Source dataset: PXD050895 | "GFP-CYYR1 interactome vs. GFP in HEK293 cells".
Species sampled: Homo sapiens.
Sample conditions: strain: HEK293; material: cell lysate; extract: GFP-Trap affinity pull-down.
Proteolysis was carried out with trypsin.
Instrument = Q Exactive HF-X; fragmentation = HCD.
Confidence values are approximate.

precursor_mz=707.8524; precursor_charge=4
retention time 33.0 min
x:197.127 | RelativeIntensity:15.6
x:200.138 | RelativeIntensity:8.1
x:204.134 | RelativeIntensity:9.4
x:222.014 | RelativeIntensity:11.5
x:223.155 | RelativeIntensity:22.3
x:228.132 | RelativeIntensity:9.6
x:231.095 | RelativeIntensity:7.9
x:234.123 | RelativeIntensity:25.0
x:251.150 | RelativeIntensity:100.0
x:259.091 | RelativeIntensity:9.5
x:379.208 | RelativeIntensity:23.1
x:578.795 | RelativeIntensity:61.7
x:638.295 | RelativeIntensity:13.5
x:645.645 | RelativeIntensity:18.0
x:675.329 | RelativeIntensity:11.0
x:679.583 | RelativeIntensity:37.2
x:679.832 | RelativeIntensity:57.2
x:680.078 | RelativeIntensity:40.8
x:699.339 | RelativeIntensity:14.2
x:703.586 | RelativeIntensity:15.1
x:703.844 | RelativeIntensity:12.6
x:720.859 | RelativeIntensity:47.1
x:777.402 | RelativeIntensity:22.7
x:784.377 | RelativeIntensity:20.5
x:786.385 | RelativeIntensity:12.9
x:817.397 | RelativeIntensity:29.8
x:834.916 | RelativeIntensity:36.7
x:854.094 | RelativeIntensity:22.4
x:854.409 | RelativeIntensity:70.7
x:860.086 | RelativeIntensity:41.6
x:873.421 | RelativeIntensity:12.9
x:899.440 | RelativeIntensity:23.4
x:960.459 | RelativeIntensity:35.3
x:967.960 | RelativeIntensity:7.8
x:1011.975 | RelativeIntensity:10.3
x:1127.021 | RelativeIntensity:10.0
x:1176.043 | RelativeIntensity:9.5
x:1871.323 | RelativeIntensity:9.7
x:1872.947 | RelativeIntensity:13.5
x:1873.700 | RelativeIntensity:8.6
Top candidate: LHQVVETSHEDLPASQERSEVNPAR - 0.90
PTMs: none
Molecular formula: C118H190N38O43
Precursor mass error: -1.6 ppm
Matched intensity: 60%
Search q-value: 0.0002
Protein: Mitotic checkpoint serine/threonine-protein kinase BUB1 (BUB1, O43683)
Peak labels:
200.138 internal QV-28
223.155 a2
228.132 internal QV
231.095 internal ET
251.150 b2
379.208 b3
638.295 b11^2
645.645 y17^3
679.583 y24^4
679.832 y24^4+i
680.078 y24^4+2i
703.586 p-17^4
720.859 y13^2
777.402 y14^2
784.377 y21^3
817.397 y22^3
834.916 y15^2
860.086 y23^3
899.440 y16^2
967.960 y17^2